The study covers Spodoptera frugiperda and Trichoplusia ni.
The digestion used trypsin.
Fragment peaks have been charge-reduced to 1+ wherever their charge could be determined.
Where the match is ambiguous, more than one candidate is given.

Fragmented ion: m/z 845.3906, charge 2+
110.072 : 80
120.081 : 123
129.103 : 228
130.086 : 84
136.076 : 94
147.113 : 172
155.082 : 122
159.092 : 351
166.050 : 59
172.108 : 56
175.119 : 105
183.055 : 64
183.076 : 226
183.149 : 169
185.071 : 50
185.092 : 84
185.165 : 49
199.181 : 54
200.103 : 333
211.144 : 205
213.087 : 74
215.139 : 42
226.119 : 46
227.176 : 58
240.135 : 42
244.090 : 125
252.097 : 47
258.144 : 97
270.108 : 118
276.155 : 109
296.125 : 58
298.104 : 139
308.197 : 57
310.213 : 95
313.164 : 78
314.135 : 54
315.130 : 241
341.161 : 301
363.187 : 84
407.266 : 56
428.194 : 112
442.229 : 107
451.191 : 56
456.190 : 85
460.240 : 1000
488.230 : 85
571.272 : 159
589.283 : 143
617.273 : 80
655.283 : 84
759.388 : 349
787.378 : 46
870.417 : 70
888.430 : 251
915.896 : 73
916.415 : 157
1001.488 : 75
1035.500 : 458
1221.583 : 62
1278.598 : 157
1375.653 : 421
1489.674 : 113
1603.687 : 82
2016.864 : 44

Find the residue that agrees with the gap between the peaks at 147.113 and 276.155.
The separation is 129.042, consistent with glutamate (E) at residue mass 129.043.

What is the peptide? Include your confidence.
#1 AQDPGWFEGLEPSEK - 99%

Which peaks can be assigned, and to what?
120.08 = imm. F, 129.10 = y1-H2O, 130.09 = y1-NH3, 147.11 = y1, 155.08 = int(PG), 159.09 = imm. W, 172.11 = a2, 183.08 = b2-NH3, 185.09 = int(PS), 200.10 = b2, 213.09 = int(DP), 258.14 = y2-H2O, 270.11 = int(DPG), 276.16 = y2, 296.13 = int(EPS-H2O), 298.10 = b3-NH3, 314.14 = int(EPS), 315.13 = b3, 341.16 = int(PGW), 363.19 = y3, 442.23 = y4-H2O, 451.19 = b5-H2O, 456.19 = int(DPGW), 460.24 = y4, 488.23 = int(PGWF), 571.27 = y5-H2O, 589.28 = y5, 617.27 = int(PGWFE), 655.28 = b6, 759.39 = y7, 870.42 = y8-H2O, 888.43 = y8, 1035.50 = y9, 1221.58 = y10, 1278.60 = y11, 1375.65 = y12

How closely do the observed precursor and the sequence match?
The calculated m/z equals 845.3914; accordingly, the error equals -0.9 ppm.

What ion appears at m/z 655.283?
The m/z 655.283 peak is b6, meaning the first 6 residues (AQDPGW), charge 1+.